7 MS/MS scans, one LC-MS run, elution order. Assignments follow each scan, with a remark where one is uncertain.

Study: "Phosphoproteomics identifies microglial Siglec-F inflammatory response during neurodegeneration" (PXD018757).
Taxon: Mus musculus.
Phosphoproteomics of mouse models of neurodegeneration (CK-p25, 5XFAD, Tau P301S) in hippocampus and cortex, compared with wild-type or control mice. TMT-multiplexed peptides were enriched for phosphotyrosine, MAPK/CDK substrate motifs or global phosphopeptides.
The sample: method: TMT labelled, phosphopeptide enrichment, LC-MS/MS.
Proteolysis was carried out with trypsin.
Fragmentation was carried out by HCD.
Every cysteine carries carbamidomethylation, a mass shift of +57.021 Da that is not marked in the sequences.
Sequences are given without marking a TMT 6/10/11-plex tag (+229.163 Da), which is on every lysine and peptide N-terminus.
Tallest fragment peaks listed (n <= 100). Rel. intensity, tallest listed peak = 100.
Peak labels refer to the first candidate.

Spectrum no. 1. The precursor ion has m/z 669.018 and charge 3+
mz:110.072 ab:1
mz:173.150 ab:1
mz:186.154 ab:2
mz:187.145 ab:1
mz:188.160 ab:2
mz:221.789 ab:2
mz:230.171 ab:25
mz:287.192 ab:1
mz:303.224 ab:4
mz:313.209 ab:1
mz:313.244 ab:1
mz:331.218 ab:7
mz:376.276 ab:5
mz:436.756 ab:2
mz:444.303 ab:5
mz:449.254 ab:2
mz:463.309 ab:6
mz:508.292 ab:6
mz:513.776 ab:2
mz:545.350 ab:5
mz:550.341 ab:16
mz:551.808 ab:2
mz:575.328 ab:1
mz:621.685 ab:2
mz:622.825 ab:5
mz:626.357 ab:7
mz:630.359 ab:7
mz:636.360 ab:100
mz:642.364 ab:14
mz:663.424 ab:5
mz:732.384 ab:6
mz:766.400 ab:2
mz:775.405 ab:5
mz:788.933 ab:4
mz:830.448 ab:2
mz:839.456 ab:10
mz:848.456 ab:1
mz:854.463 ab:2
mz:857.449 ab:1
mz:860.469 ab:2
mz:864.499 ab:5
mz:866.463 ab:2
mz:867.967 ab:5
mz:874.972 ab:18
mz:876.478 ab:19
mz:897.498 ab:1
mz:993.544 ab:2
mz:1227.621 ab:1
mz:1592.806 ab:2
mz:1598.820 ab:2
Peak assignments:
376.276  y1 +K
463.309  y2 +S
550.341  y3 +S
663.424  y4 +I
864.499  y6 +SN
993.544  y7 +E
575.328  y8(2+) +R
331.218  b1 +T
444.303  b2 +L
545.350  b3 +T
732.384  y12-H3PO4(2+)
788.933  y13-H3PO4(2+)
622.825  b10-H3PO4(2+)
766.400  b13-H3PO4(2+)
303.224  a1
636.360  p-H3PO4(3+)
230.171  tag ion
Interpretation: TLTS(ph)GSRESNISSK, low; alternatively TLTSGS(ph)RESNISSK, low
The fragments leave the site open.
Protein's organism: Mus musculus
Neutral mass: 2004.032 Da

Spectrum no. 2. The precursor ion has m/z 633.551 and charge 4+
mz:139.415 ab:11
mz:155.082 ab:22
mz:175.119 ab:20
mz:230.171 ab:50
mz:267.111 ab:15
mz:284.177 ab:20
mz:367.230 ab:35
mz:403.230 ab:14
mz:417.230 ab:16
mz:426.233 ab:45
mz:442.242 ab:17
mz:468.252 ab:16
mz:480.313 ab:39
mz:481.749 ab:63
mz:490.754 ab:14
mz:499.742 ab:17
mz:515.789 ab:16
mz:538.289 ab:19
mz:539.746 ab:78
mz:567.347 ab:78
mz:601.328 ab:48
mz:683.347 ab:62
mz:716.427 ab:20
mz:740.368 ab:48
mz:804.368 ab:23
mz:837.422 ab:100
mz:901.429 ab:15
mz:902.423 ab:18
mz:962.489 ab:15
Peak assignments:
175.119  y1 +R
804.368  y8
901.429  y9 +P
499.742  y10(2+) +P
367.230  b1 +H
480.313  b2 +I
567.347  b3 +S
284.177  b3(2+)
539.746  b7(2+)
442.242  y4-CH4SO
683.347  y7-CH4SO
740.368  y8-CH4SO
837.422  y9-CH4SO
426.233  b6-H3PO4(2+)
490.754  b7-H3PO4(2+)
155.082  int GP
230.171  tag ion
Interpretation: HISSS(ph)QELLGDGPPGPGSPM(ox)SR, low; alternatively HISS(ph)SQELLGDGPPGPGSPM(ox)SR, low
The fragments leave the site open.
Protein's organism: Mus musculus
Neutral mass: 2530.175 Da

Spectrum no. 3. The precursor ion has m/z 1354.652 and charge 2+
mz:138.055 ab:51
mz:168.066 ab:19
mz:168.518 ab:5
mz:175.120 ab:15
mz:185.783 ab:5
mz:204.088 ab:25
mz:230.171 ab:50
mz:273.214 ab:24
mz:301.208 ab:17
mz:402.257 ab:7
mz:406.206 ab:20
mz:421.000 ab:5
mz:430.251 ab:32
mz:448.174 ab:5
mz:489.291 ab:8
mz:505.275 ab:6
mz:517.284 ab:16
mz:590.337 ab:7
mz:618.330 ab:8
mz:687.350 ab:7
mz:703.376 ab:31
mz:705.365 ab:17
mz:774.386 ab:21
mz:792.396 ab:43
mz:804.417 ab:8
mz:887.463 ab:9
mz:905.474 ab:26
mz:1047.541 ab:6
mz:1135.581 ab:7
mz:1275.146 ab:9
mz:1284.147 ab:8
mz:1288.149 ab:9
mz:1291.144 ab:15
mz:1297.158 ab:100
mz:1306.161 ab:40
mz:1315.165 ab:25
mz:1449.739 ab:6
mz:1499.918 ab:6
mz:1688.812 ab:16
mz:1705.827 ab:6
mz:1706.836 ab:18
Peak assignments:
175.120  y1 +R
406.206  y4 +GSS
505.275  y5 +V
703.376  y7 +PT
804.417  y8 +T
1047.541  y11 +AAT
301.208  b1 +A
430.251  b2 +E
517.284  b3 +S
618.330  b4 +T
705.365  b5 +S
792.396  b6 +S
905.474  b7 +I
687.350  b5-H2O
774.386  b6-H2O
887.463  b7-H2O
273.214  a1
402.257  a2
489.291  a3
590.337  a4
230.171  tag ion
Interpretation: AESTSSIS(ph)STNSLSAATTPTVGSSR, very low; alternatively AESTSSISSTNSLS(ph)AATTPTVGSSR, very low; alternatively AESTSSISS(ph)TNSLSAATTPTVGSSR, very low; alternatively AESTSSISSTNS(ph)LSAATTPTVGSSR, very low
The fragments leave the site open.
Neutral mass: 2707.289 Da

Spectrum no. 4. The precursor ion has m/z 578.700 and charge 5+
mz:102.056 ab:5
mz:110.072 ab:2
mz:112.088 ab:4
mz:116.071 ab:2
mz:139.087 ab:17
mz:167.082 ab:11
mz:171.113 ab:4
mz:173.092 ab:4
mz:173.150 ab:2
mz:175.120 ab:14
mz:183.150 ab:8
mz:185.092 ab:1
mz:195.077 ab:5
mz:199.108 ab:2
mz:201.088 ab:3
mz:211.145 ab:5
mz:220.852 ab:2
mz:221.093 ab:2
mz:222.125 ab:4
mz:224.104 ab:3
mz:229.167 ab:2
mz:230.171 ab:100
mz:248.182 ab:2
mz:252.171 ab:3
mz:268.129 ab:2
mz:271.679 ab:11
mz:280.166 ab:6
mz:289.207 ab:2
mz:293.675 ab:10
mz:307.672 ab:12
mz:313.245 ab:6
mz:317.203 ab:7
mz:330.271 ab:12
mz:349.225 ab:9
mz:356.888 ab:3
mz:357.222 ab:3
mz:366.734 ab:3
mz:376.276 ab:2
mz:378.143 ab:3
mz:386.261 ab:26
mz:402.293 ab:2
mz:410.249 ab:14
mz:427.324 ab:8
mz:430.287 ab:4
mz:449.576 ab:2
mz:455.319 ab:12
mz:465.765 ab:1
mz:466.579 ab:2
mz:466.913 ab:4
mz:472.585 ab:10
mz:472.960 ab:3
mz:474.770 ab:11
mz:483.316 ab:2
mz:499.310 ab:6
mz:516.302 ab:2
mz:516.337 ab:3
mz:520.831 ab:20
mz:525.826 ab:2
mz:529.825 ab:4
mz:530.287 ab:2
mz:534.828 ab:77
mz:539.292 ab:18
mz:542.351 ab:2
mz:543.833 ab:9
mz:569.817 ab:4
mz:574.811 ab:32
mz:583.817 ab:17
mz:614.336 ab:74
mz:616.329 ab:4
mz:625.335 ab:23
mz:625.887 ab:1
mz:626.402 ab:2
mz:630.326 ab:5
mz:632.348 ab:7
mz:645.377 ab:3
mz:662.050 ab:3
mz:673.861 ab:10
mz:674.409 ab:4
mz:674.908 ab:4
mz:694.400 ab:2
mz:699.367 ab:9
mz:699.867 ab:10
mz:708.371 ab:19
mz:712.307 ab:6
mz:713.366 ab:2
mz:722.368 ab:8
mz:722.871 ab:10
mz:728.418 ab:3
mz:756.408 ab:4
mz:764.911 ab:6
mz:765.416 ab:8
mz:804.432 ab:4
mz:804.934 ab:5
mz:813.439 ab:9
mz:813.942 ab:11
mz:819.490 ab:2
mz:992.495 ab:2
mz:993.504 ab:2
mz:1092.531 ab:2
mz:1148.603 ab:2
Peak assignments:
175.120  y1 +R
366.734  y4(2+) +AKE
819.490  y5 +S
410.249  y5(2+)
474.770  y6(2+) +E
539.292  y7(2+) +E
574.811  y8(2+) +A
625.335  y9(2+) +T
673.861  y10(2+) +P
449.576  y10(3+)
317.203  b1 +S
430.287  b2 +L
712.307  b4 +S(ph)D
583.817  b6(2+) +PK
632.348  b7(2+) +P
465.765  y6-H2O(2+)
530.287  y7-H2O(2+)
616.329  y9-H2O(2+)
708.371  y11-H3PO4(2+)
764.911  y12-H3PO4(2+)
813.439  y13-H3PO4(2+)
499.310  b3-H3PO4
614.336  b4-H3PO4
534.828  b6-H3PO4(2+)
289.207  a1
402.293  a2
171.113  int PT-CO
173.092  int TA
183.150  int PL-CO
199.108  int PT
201.088  int AE
211.145  int PL
378.143  int PLS(ph)
427.324  int PK-CO
455.319  int PK
516.337  int SAK
645.377  int ESAK
102.056  Imm-E
112.088  Imm-R-NH3
230.171  tag ion
765.416  y12-H3PO4(2+)+i
813.942  y13-H3PO4(2+)+i
Interpretation: SLS(ph)DPKPLS(ph)PTAEESAKER, very high
Formula: C110[13C]12H206N27[15N]3O45P2
Share of listed intensity explained: 65%
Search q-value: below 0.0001
Protein's organism: Mus musculus
Neutral mass: 2888.464 Da

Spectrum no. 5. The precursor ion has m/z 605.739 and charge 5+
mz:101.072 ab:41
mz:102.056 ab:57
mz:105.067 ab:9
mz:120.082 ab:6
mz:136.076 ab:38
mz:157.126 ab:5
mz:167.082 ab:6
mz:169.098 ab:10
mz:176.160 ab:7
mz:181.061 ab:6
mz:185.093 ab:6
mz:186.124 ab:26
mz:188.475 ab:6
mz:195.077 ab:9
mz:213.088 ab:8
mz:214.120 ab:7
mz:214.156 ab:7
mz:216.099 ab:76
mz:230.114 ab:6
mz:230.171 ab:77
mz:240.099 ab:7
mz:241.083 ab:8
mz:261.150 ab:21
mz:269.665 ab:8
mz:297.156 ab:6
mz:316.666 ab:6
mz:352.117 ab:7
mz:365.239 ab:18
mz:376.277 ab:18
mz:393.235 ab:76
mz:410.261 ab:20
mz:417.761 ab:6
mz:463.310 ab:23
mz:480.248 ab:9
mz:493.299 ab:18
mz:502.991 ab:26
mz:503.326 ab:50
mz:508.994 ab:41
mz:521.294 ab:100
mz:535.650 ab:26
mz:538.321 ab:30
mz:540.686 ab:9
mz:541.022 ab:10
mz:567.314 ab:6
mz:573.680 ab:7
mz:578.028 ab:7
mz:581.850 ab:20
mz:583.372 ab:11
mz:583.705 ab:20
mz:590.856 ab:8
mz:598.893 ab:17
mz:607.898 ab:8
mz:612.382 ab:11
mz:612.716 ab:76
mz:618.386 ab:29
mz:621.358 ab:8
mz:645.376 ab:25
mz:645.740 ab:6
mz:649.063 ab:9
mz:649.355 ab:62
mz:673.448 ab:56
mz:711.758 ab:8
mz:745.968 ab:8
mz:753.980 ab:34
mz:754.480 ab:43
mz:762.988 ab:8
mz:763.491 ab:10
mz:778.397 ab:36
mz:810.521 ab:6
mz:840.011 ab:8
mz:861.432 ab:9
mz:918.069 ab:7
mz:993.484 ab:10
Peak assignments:
376.277  y1 +K
463.310  y2 +S
673.448  y4 +PL
535.650  y10(3+)
393.235  b1 +Y
521.294  b2 +Q
649.355  b3 +Q
778.397  b4 +E
993.484  b6 +TN
598.893  y7-H3PO4(2+)
753.980  y10-H3PO4(2+)
810.521  y11-H3PO4(2+)
918.069  y13-H3PO4(2+)
861.432  b5-H2O
365.239  a1
493.299  a2
621.358  a3
101.072  Imm-Q
102.056  Imm-E
136.076  Imm-Y
230.171  tag ion
754.480  y10-H3PO4(2+)+i
Interpretation: YQQETNVSQLPGRPKS(ph)PLSK, very high
Formula: C122[13C]12H222N32[15N]3O41P
Share of listed intensity explained: 51%
Protein's organism: Mus musculus
Neutral mass: 3023.659 Da

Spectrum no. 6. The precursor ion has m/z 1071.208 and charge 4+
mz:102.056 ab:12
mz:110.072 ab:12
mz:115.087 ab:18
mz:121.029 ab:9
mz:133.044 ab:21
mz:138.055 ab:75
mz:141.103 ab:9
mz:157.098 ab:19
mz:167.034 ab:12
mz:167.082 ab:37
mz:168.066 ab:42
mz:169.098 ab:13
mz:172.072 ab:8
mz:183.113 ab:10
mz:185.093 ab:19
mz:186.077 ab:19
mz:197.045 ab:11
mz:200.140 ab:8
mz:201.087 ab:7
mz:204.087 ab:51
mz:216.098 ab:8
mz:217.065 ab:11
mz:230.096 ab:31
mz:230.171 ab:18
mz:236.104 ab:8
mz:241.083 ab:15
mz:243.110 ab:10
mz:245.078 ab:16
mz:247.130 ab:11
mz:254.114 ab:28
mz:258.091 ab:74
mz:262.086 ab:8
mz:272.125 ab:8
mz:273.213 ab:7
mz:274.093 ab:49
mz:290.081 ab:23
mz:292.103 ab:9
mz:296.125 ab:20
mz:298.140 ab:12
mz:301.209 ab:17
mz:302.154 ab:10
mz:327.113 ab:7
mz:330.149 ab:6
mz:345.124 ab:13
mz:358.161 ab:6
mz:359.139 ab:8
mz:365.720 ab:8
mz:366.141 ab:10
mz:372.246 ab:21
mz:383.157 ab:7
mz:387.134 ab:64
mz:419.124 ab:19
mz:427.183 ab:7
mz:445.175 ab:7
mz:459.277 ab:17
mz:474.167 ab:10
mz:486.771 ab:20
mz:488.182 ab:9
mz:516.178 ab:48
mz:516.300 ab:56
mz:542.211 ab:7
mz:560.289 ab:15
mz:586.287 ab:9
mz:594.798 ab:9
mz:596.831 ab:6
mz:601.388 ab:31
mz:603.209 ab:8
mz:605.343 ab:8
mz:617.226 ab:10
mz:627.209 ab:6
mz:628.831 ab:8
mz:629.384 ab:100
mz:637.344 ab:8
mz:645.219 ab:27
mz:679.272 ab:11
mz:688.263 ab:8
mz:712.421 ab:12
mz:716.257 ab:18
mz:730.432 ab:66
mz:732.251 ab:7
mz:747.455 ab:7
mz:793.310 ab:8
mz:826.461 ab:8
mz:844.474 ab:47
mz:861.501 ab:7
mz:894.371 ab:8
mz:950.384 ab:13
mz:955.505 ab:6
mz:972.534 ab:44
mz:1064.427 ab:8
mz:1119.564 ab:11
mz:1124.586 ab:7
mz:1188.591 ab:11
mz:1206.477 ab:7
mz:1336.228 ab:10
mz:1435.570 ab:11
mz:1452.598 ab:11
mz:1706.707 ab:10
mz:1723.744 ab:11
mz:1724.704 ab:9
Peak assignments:
247.130  y2 +LD
1452.598  y13
301.209  b1 +A
372.246  b2 +A
459.277  b3 +S
516.300  b4 +G
629.384  b5 +I
730.432  b6 +T
844.474  b7 +N
972.534  b8 +Q
1119.564  b9 +M(ox)
894.371  y8-NH3
1435.570  y13-NH3
1706.707  y16-NH3
712.421  b6-H2O
826.461  b7-H2O
955.505  b8-NH3
1188.591  b10-H3PO4
273.213  a1
601.388  a5
216.098  int ASG
254.114  int PSS-H2O
272.125  int PSS
298.140  int EAP
327.113  int SPC-H2O
345.124  int SPC
358.161  int IDE
387.134  int PCE
419.124  int CEE
427.183  int EEAP
474.167  int SPCE
516.178  int PCEE
542.211  int PAEDE
645.219  int PCEEE
679.272  int PAEDEH
716.257  int PCEEEA
102.056  Imm-E
110.072  Imm-H
133.044  Imm-C(cam)
230.171  tag ion
Interpretation: AASGITNQM(ox)S(ph)IDELSPCEEEAPSSPAEDEHNQNGNLD, low; alternatively AASGITNQM(ox)SIDELS(ph)PCEEEAPSSPAEDEHNQNGNLD, very low; alternatively AASGITNQM(ox)SIDELSPCEEEAPSS(ph)PAEDEHNQNGNLD, very low
The fragments leave the site open.
Protein's organism: Mus musculus
Neutral mass: 4280.803 Da

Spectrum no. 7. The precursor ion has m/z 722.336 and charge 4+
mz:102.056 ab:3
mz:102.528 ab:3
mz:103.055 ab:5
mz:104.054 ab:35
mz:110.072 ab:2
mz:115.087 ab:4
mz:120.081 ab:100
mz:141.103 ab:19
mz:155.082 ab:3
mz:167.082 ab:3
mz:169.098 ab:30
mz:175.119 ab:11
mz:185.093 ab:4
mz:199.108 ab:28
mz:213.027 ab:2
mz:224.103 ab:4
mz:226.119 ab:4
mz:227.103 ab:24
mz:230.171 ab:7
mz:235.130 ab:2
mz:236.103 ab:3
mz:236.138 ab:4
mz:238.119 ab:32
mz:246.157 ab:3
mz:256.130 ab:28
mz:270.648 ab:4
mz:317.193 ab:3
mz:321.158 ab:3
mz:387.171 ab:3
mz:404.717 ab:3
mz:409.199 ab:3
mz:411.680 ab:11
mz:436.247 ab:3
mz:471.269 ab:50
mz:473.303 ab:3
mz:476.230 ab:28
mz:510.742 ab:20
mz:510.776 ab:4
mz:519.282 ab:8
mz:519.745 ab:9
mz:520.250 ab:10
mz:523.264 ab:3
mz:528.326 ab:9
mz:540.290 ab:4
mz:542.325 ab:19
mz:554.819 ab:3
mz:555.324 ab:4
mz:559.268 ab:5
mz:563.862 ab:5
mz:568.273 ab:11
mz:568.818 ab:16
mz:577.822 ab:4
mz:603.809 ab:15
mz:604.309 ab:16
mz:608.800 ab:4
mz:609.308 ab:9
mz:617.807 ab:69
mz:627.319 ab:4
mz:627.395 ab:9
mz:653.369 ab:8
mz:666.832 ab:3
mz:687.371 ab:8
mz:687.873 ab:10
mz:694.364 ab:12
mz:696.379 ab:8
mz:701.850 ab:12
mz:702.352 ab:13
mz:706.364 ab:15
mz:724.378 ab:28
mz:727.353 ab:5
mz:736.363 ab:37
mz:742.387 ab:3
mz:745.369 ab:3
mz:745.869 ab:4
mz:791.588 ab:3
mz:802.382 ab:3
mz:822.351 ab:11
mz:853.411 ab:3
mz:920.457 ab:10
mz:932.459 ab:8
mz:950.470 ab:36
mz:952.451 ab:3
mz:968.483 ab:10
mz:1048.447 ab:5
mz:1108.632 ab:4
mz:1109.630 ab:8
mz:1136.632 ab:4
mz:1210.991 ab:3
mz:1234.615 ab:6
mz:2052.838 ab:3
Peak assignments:
175.119  y1 +R
246.157  y2 +A
317.193  y3 +A
471.269  y5 +PG
236.138  y5(2+)
822.351  y8 +PSS(ph)
411.680  y8(2+)
1048.447  y10 +PE
473.303  b2 +SR
476.230  b6(2+)
519.745  b7(2+) +S
568.273  b8(2+) +P
1234.615  b9 +V
617.807  b9(2+)
701.850  b11(2+) +PA
745.369  b12(2+) +S
540.290  y6-H3PO4
270.648  y6-H3PO4(2+)
627.319  y7-H3PO4
724.378  y8-H3PO4
853.411  y9-H3PO4
950.470  y10-H3PO4
542.325  b3-H3PO4
510.742  b7-H2O(2+)
519.282  b8-H3PO4(2+)
559.268  b8-H2O(2+)
1136.632  b9-H3PO4
568.818  b9-H3PO4(2+)
608.800  b9-H2O(2+)
696.379  b12-H3PO4(2+)
736.363  b12-H2O(2+)
802.382  b13-NH3(2+)
141.103  int PA-CO
155.082  int PG
167.082  int SP-H2O
169.098  int PA
185.093  int SP
199.108  int PE-CO
226.119  int PGA
227.103  int PE
238.119  int PAS-H2O
256.130  int PAS
387.171  int PASM
102.056  Imm-E
104.054  Imm-M
120.081  Imm-F
230.171  tag ion
520.250  b7(2+)+i
702.352  b11(2+)+i
745.869  b12(2+)+i
Interpretation: SRS(ph)PVDSPVPASMFAPEPSS(ph)PGAAR, moderate; alternatively SRSPVDS(ph)PVPASMFAPEPSS(ph)PGAAR, very low
The fragments leave the site open.
Protein's organism: Mus musculus
Neutral mass: 2885.315 Da